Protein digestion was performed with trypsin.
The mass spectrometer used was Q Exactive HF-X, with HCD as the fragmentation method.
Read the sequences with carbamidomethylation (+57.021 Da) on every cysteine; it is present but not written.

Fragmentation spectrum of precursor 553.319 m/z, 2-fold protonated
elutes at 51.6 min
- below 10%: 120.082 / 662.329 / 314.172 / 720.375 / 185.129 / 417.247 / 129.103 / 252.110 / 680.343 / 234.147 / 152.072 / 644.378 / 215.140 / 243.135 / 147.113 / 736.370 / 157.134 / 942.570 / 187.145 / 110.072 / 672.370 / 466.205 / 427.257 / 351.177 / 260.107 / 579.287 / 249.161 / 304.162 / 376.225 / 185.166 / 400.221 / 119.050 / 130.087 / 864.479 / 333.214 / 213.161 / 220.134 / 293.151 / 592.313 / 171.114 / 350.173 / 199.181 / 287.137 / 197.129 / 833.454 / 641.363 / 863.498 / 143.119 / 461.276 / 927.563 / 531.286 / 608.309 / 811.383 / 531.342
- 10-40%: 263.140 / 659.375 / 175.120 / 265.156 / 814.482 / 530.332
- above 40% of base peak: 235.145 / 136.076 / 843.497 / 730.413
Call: YVIAELLER (0.99)
Backbone bonds with an ion: 8 of 8; Precursor neutral mass: 1104.623 Da; Stretches of unproven order: none
Peak annotations: immonium Y 136.08, IA-CO internal 157.13, y(1) 175.12, IA internal 185.13, VI-CO internal 185.17, VI internal 213.16, EL-CO internal 215.14, a(2) 235.15, EL internal 243.14, b(2) 263.14, y(2)-NH3 287.14, y(2) 304.16, IAE internal 314.17, b(3) 376.23, y(3)-NH3 400.22, y(3) 417.25, IAEL internal 427.26, y(4) 530.33, y(5)-H2O 641.36, y(5) 659.38, y(6) 730.41, y(7) 843.50, y(8) 942.57
Probably mixed in: GGHVDLTM[Oxidation]LGAMQVSK (3+), giving y(1) 147.11, y(2) 234.15, b(3) 252.11, y(3) 333.21, b(4) 351.18, y(4) 461.28, b(5) 466.21, b(6) 579.29, y(5) 592.31, b(7) 680.34, y(7) 720.38, y(8) 833.45